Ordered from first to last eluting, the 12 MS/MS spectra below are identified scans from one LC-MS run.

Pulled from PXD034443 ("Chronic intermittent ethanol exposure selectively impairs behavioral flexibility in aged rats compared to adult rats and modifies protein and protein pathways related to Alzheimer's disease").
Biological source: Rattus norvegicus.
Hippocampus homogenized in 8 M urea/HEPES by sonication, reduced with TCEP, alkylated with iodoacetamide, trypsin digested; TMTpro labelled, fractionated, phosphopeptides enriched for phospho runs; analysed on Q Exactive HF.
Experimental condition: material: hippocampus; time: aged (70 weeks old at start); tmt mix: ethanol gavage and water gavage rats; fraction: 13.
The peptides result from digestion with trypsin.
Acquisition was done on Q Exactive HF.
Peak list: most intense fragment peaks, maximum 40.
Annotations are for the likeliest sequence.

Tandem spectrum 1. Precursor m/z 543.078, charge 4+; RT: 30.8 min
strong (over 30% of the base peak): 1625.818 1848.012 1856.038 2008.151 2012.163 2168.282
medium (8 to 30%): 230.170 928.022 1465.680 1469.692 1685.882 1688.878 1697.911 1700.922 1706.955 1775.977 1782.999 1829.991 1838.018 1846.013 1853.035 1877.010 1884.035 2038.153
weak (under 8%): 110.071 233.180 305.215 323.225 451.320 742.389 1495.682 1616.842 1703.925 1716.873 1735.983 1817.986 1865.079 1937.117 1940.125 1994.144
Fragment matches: 451.320 -> y1, 742.389 -> y3, 305.215 -> whole tag
Proposed peptide: [+304.2071]-K[+304.2071]K[+304.2071]EEC[+57.0215]MK[+304.2071] (90%)
PTMs: a TMTpro tag on the N-terminus, a TMTpro tag on K1, a TMTpro tag on K2, carbamidomethylation on C5 and a TMTpro tag on K7
Elemental formula: C70[13C]28H169N15[15N]8O25S2
Cleavages seen: 2 of 6
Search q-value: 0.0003
From protein: Structural maintenance of chromosomes protein 3 (Smc3, P97690)
Order not shown by the fragments: K1-E4, C5-M6

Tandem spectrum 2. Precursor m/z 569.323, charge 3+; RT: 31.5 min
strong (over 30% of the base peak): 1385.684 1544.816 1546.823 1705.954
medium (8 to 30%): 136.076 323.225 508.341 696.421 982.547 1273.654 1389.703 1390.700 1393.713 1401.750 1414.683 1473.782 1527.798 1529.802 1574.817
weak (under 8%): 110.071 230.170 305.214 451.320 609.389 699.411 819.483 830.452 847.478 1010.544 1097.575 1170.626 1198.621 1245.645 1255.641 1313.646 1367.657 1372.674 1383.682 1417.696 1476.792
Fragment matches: 451.320 -> y1, 508.341 -> y2, 609.389 -> y3, 696.421 -> y4, 1245.645 -> y9, 847.478 -> b5, 1010.544 -> b6, 1097.575 -> b7, 1198.621 -> b8, 1255.641 -> b9, 699.411 -> b4-NH3, 830.452 -> b5-NH3, 819.483 -> a5, 982.547 -> a6, 1170.626 -> a8, 1705.954 -> precursor, 136.076 -> imm. Y, 305.214 -> whole tag
Proposed peptide: [+304.2071]-RPASMYSTGK[+304.2071] (99%)
PTMs: a TMTpro tag on the N-terminus and a TMTpro tag on K10
Elemental formula: C62[13C]14H126N16[15N]4O21S
Cleavages seen: 6 of 9
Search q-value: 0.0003
From protein: Tripartite motif-containing protein 2 (Trim2, D3ZQG6)
Order not shown by the fragments: P2-M5

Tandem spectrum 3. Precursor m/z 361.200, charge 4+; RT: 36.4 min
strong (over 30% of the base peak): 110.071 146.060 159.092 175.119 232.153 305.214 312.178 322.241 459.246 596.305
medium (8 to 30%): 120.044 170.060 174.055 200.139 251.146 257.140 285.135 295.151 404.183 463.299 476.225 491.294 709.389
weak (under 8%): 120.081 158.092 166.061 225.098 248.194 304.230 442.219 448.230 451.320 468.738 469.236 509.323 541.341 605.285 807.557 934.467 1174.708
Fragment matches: 175.119 -> y1, 312.178 -> y2, 459.246 -> y3, 596.305 -> y4, 709.389 -> y5, 491.294 -> b1, 158.092 -> y1-NH3, 295.151 -> y2-NH3, 442.219 -> y3-NH3, 934.467 -> y7-NH3, 463.299 -> a1, 257.140 -> internal-HF-CO, 285.135 -> internal-HF, 110.071 -> imm. H, 120.081 -> imm. F, 159.092 -> imm. W, 305.214 -> whole tag
Proposed peptide: [+304.2071]-WQNIHFHR (99%)
PTMs: a TMTpro tag on the N-terminus
Elemental formula: C61[13C]7H97N19[15N]2O14
Cleavages seen: 6 of 7
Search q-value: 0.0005
From protein: Calcium/calmodulin-dependent protein kinase type II subunit delta (Camk2d, P15791)
Order not shown by the fragments: Q2-N3

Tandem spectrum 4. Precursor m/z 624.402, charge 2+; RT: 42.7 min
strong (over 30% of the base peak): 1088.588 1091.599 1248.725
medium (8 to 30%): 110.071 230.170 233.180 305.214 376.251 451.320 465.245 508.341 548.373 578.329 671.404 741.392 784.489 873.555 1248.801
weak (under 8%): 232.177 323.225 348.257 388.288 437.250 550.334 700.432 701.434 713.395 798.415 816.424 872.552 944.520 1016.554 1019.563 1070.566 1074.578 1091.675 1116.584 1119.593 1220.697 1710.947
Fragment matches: 451.320 -> y1, 548.373 -> y2, 872.552 -> y6, 376.251 -> b1, 700.432 -> b5, 348.257 -> a1, 305.214 -> whole tag
Proposed peptide: [+304.2071]-AGLGPPK[+304.2071] (85%)
PTMs: a TMTpro tag on the N-terminus and a TMTpro tag on K7
Elemental formula: C45[13C]14H100N10[15N]4O14
Cleavages seen: 3 of 6
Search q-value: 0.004
From protein: MAX network transcriptional repressor (Mnt, A0ABK0M8B1)
Order not shown by the fragments: G2-P5

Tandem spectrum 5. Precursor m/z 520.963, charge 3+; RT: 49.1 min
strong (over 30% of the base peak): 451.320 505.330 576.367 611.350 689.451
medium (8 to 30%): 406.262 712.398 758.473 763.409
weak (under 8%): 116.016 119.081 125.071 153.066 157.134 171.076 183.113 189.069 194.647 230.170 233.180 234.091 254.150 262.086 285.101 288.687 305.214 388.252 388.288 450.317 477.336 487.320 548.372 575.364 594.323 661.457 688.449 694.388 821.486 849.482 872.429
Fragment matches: 451.320 -> y1, 611.350 -> y2, 712.398 -> y3, 872.429 -> y4, 406.262 -> b1, 505.330 -> b2, 576.367 -> b3, 689.451 -> b4, 849.482 -> b5, 594.323 -> y2-NH3, 694.388 -> y3-H2O, 487.320 -> b2-H2O, 477.336 -> a2, 548.372 -> a3, 661.457 -> a4, 821.486 -> a5, 234.091 -> internal-C[+57.0215]T-CO, 262.086 -> internal-C[+57.0215]T, 305.214 -> whole tag
Proposed peptide: [+304.2071]-TVALC[+57.0215]TC[+57.0215]K[+304.2071] (99%)
PTMs: a TMTpro tag on the N-terminus, carbamidomethylation on C5, carbamidomethylation on C7 and a TMTpro tag on K8
Elemental formula: C54[13C]14H119N13[15N]4O19S2
Cleavages seen: 7 of 7
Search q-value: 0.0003
Order not shown by the fragments: none

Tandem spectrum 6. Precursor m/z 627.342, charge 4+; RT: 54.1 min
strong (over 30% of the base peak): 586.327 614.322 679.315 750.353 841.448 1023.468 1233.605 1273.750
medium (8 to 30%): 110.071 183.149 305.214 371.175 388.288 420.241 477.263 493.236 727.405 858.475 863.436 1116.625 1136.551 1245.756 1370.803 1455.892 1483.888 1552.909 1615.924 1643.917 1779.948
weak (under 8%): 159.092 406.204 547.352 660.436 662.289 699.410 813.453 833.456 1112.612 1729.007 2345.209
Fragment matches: 406.204 -> y4, 493.236 -> y5, 679.315 -> y6, 750.353 -> y7, 863.436 -> y8, 1023.468 -> y9, 1136.551 -> y10, 1233.605 -> y11, 833.456 -> y12^2, 1779.948 -> y13, 420.241 -> b1, 477.263 -> b2, 614.322 -> b3, 727.405 -> b4, 841.448 -> b5, 1273.750 -> b6, 1370.803 -> b7, 1483.888 -> b8, 1643.917 -> b9, 662.289 -> y6-NH3, 813.453 -> b9-H2O^2, 586.327 -> a3, 699.410 -> a4, 1245.756 -> a6, 1455.892 -> a8, 1615.924 -> a9, 371.175 -> internal-PIC[+57.0215], 547.352 -> internal-NK[+304.2071], 660.436 -> internal-LNK[+304.2071], 110.071 -> imm. H, 159.092 -> imm. W, 305.214 -> whole tag
Proposed peptide: [+304.2071]-DGHLNK[+304.2071]PIC[+57.0215]IAWSSSGR (99%)
PTMs: a TMTpro tag on the N-terminus, a TMTpro tag on K6 and carbamidomethylation on C9
Elemental formula: C97[13C]14H178N28[15N]4O31S
Cleavages seen: 13 of 16
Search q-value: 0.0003
From protein: Deubiquitinating protein VCPIP1 (Vcpip1, Q8CF97)
Order not shown by the fragments: S14-R17

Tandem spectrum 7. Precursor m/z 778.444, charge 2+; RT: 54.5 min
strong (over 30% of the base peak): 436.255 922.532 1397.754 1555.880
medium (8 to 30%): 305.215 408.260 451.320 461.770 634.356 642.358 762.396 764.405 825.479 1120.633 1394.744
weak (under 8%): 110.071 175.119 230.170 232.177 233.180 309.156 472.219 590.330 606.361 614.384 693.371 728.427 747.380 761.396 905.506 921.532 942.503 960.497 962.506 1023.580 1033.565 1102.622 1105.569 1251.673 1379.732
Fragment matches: 451.320 -> y1, 614.384 -> y2, 728.427 -> y3, 825.479 -> y4, 922.532 -> y5, 461.770 -> y5^2, 1023.580 -> y6, 1120.633 -> y7, 436.255 -> b1, 634.356 -> b3, 942.503 -> b6, 1105.569 -> b7, 905.506 -> y5-NH3, 1102.622 -> y7-H2O, 408.260 -> a1, 606.361 -> a3, 1555.880 -> precursor, 309.156 -> internal-PPN, 472.219 -> internal-PPNY, 305.215 -> whole tag
Proposed peptide: [+304.2071]-MPTPPNYK[+304.2071] (99%)
PTMs: a TMTpro tag on the N-terminus and a TMTpro tag on K8
Elemental formula: C59[13C]14H116N12[15N]4O18S
Cleavages seen: 7 of 7
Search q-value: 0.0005
From protein: Transketolase (Tkt, P50137)
Order not shown by the fragments: none

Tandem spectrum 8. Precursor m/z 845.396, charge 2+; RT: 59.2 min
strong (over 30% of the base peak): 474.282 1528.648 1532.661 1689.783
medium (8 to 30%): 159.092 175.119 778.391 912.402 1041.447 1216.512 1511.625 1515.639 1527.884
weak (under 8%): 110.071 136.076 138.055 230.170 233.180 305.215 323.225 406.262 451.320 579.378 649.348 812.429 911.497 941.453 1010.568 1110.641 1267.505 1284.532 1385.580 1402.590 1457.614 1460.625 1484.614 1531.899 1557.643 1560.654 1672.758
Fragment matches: 175.119 -> y1, 474.282 -> y3, 912.402 -> y6, 1041.447 -> y7, 1284.532 -> y9, 406.262 -> b1, 649.348 -> b3, 778.391 -> b4, 941.453 -> b5, 1216.512 -> b7, 1402.590 -> b8, 1267.505 -> y9-NH3, 1689.783 -> precursor, 136.076 -> imm. Y, 159.092 -> imm. W, 305.215 -> whole tag
Proposed peptide: [+304.2071]-TNEEYC[+57.0215]DWIR (99%)
PTMs: a TMTpro tag on the N-terminus and carbamidomethylation on C6
Elemental formula: C67[13C]7H109N17[15N]2O24S
Cleavages seen: 7 of 9
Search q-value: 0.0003
Order not shown by the fragments: N2-E3, C6-D7

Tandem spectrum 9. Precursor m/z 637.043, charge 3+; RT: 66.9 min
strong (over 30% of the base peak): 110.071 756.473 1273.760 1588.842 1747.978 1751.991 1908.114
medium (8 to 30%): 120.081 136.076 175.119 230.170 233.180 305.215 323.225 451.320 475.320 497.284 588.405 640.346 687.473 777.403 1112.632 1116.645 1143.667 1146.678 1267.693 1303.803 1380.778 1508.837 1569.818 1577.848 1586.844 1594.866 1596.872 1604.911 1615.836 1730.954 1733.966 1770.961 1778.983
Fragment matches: 175.119 -> y1, 756.473 -> y6, 1303.803 -> y8, 1267.693 -> b5, 1380.778 -> b6, 1508.837 -> b7, 305.215 -> whole tag
Proposed peptide: [+304.2071]-WDK[+304.2071]DNLQILR (90%)
PTMs: a TMTpro tag on the N-terminus and a TMTpro tag on K3
Elemental formula: C74[13C]14H143N19[15N]4O23
Cleavages seen: 6 of 9
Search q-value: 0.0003
From protein: N(alpha)-acetyltransferase 15, NatA auxiliary subunit (Naa15, D3ZD89)
Order not shown by the fragments: W1-D2, K3-D4

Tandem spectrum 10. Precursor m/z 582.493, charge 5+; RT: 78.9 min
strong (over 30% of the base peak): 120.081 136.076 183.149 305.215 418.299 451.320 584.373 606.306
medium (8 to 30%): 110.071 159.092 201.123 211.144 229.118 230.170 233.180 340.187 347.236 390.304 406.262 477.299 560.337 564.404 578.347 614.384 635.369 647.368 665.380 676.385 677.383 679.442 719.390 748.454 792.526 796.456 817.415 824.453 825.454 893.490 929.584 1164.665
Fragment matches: 451.320 -> y1, 614.384 -> y2, 406.262 -> b1, 477.299 -> b2, 578.347 -> b3, 665.380 -> b4, 893.490 -> b6, 560.337 -> b3-H2O, 647.368 -> b4-H2O, 136.076 -> imm. Y, 159.092 -> imm. W, 305.215 -> whole tag
Proposed peptide: [+304.2071]-TATSLDLEWDNSEAEAQEYK[+304.2071] (90%)
PTMs: a TMTpro tag on the N-terminus and a TMTpro tag on K20
Elemental formula: C114[13C]14H196N26[15N]4O46
Cleavages seen: 7 of 19
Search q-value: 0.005
From protein: Tenascin-R (Tnr, Q05546)
Order not shown by the fragments: L5-D6, L7-E18

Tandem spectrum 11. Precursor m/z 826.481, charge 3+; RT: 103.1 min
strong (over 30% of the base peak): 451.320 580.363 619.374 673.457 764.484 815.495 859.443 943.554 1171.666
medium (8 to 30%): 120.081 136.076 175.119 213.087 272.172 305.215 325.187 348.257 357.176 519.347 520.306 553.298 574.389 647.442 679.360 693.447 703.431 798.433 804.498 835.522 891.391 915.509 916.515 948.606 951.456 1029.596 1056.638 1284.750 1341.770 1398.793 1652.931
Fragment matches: 451.320 -> y1, 580.363 -> y2, 693.447 -> y3, 764.484 -> y4, 835.522 -> y5, 948.606 -> y6, 520.306 -> b2, 619.374 -> b3, 815.495 -> b5, 943.554 -> b6, 1056.638 -> b7, 1171.666 -> b8, 1284.750 -> b9, 1341.770 -> b10, 1398.793 -> b11, 325.187 -> internal-QVP, 357.176 -> internal-QLD, 553.298 -> internal-PVQLD, 305.215 -> whole tag
Proposed peptide: [+304.2071]-SQVPVQLDLGGMLAALEK[+304.2071] (99%)
PTMs: a TMTpro tag on the N-terminus and a TMTpro tag on K18
Elemental formula: C98[13C]14H191N23[15N]4O32S
Cleavages seen: 15 of 17
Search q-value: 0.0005
From protein: Selenocysteine insertion sequence-binding protein 2 (Secisbp2, Q9QX72)
Order not shown by the fragments: S1-Q2, P4-V5

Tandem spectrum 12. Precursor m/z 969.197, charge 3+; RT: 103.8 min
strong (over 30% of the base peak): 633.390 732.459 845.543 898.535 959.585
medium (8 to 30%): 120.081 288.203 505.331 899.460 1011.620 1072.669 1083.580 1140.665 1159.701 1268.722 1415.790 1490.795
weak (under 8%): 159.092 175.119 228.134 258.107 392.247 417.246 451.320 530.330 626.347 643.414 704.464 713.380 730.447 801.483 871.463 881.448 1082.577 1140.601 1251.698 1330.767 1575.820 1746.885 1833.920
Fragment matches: 175.119 -> y1, 288.203 -> y2, 417.246 -> y3, 530.330 -> y4, 643.414 -> y5, 730.447 -> y6, 801.483 -> y7, 898.535 -> y8, 1011.620 -> y9, 1140.665 -> y10, 1268.722 -> y11, 1415.790 -> y12, 1575.820 -> y13, 1746.885 -> y15, 1833.920 -> y16, 392.247 -> b1, 505.331 -> b2, 633.390 -> b3, 732.459 -> b4, 845.543 -> b5, 959.585 -> b6, 1072.669 -> b7, 1159.701 -> b8, 1330.767 -> b10, 1490.795 -> b11, 1251.698 -> y11-NH3, 626.347 -> y11-NH3^2, 704.464 -> a4, 228.134 -> internal-QV, 258.107 -> internal-QE, 120.081 -> imm. F
Proposed peptide: [+304.2071]-SLQVLNLSGNC[+57.0215]FQELPASLLELR (99%)
PTMs: a TMTpro tag on the N-terminus and carbamidomethylation on C11
Elemental formula: C122[13C]7H214N32[15N]2O39S
Cleavages seen: 21 of 22
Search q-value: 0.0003
From protein: Leucine rich repeat containing 58 (Lrrc58, A0ABK0LTN7)
Order not shown by the fragments: G9-N10